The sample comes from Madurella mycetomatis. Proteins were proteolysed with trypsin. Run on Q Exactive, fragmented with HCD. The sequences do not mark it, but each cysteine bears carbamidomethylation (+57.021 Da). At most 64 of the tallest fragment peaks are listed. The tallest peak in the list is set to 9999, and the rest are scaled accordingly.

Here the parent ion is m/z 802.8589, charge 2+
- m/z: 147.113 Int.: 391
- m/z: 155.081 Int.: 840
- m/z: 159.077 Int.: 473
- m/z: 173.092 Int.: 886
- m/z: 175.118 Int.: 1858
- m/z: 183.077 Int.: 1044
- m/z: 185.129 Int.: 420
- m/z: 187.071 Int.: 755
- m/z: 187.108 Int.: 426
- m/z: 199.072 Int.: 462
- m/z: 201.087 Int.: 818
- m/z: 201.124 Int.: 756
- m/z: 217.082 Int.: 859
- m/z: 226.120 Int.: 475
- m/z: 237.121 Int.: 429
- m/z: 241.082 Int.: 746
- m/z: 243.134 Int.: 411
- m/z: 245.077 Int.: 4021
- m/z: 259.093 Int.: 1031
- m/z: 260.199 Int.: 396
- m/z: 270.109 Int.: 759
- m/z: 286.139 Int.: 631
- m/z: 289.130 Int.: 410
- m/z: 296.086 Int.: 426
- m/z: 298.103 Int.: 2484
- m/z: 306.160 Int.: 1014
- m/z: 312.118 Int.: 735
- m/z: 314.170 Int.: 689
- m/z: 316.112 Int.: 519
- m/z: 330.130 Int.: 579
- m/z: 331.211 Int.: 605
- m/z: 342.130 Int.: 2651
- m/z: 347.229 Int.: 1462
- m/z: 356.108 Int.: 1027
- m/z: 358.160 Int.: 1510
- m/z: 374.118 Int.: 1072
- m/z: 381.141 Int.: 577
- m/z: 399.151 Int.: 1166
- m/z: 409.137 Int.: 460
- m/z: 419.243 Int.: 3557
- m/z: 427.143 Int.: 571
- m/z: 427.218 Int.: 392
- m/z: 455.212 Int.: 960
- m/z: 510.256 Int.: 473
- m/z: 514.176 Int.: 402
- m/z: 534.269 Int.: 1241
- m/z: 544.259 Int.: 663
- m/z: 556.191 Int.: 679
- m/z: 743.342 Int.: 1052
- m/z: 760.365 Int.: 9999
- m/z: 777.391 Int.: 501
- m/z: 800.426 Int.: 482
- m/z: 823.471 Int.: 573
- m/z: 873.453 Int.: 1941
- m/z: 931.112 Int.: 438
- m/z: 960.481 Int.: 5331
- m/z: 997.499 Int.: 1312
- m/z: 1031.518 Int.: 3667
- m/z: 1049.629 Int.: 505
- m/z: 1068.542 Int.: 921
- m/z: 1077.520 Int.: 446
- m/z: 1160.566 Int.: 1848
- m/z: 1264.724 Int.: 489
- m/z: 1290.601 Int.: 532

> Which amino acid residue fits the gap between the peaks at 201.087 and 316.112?
It works out to 115.025, which fits aspartate (D) (residue mass 115.027).

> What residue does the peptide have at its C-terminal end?
Arginine [R].

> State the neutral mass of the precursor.
Neutral mass: 1603.703 Da; formula: (m/z − 1.00728) × 2.

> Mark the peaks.
175.118  y1
306.160  y2
419.243  y3
534.269  y4
760.365  y6
873.453  y7
960.481  y8
1031.518  y9
1160.566  y10
201.087  b2
316.112  b3
289.130  y2-NH3
743.342  y6-NH3
183.077  b2-H2O
298.103  b3-H2O
427.143  b4-H2O
556.191  b5-H2O
173.092  a2
159.077  int(AS)
187.071  int(AD)
201.124  int(SL)
217.082  int(DE-CO)
241.082  int(EE-H2O)
245.077  int(DE)
259.093  int(EE)
312.118  int(EEA-H2O)
330.130  int(EEA)
342.130  int(PED)
356.108  int(DEE-H2O)
358.160  int(EDI)
374.118  int(DEE)
427.218  int(SLPE)
455.212  int(LPED)

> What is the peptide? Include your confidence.
EADEEASLPEDIMR
Conf.: very strong, 99%
Close rivals: n/a

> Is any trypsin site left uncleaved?
No.

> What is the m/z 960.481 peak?
Ion y8 is the peak at m/z 960.481: the last 8 residues (SLPEDIMR), charge 1+.